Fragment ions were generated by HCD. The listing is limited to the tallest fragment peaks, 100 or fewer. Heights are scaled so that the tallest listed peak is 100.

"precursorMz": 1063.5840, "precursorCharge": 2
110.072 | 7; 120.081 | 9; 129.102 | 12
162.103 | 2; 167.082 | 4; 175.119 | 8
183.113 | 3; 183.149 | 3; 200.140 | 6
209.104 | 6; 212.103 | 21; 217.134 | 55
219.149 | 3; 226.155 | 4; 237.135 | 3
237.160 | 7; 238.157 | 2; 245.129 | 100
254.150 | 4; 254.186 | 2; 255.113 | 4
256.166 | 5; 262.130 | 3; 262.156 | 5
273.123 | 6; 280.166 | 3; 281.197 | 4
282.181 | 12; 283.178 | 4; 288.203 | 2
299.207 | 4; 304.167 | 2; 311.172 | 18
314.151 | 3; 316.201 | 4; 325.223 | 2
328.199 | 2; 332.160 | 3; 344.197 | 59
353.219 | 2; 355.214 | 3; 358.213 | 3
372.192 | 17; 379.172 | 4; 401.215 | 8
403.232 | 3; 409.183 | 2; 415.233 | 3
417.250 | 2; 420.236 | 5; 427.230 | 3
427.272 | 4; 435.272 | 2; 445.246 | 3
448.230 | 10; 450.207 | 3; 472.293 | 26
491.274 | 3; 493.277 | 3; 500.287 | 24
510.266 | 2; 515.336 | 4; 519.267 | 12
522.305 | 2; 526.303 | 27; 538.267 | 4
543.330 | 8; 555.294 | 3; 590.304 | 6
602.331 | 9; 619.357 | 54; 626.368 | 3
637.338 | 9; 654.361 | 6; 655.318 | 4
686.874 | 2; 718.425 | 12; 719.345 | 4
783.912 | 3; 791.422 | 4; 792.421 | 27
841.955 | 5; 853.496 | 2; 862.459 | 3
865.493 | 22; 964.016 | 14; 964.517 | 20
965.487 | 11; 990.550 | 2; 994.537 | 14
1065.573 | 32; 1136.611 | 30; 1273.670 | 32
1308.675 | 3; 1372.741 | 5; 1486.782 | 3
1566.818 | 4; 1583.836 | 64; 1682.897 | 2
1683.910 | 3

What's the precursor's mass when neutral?
The value is 2125.153 Da, the product of (m/z − 1.00728) and 2.

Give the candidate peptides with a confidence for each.
AKPFVPNVHAAEFVPSFLR
Certainty: 0.99

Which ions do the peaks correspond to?
110.072  immonium H
120.081  immonium F
175.119  y1
183.113  b2-NH3
200.140  b2
209.104  int HA
212.103  int PN
217.134  int PF-CO
226.155  int KP
237.135  int VH
245.129  int PF
280.166  b3-NH3
288.203  y2
311.172  int VPN
314.151  int PSF-H2O
332.160  int PSF
344.197  int PFV
409.183  int HAAE
427.230  b4-NH3
435.272  y3
445.246  int PSFL
448.230  int PNVH
472.293  int KPFV
515.336  a5
519.267  int PNVHA
522.305  y4
526.303  b5-NH3
543.330  b5
555.294  int PFVPN
590.304  int PNVHAA
602.331  y5-NH3
619.357  y5
637.338  y11++
654.361  int PFVPNV
686.874  y12++
718.425  y6
783.912  y14-NH3++
792.421  y14++
841.955  y15++
853.496  b8
865.493  y7
964.016  y17++
964.517  y17++ isotope
990.550  b9
994.537  y8
1065.573  y9
1136.611  y10
1273.670  y11
1372.741  y12
1486.782  y13
1566.818  y14-NH3
1583.836  y14
1682.897  y15
1683.910  y15 isotope

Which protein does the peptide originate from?
Eukaryotic peptide chain release factor GTP-binding subunit ERF3B (GSPT2, Q8IYD1), residues 56 to 74.

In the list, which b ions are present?
b2, b5, b8 and b9.

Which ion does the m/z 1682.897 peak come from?
m/z 1682.897 represents y15, namely the last 15 residues (VPNVHAAEFVPSFLR), charge 1+.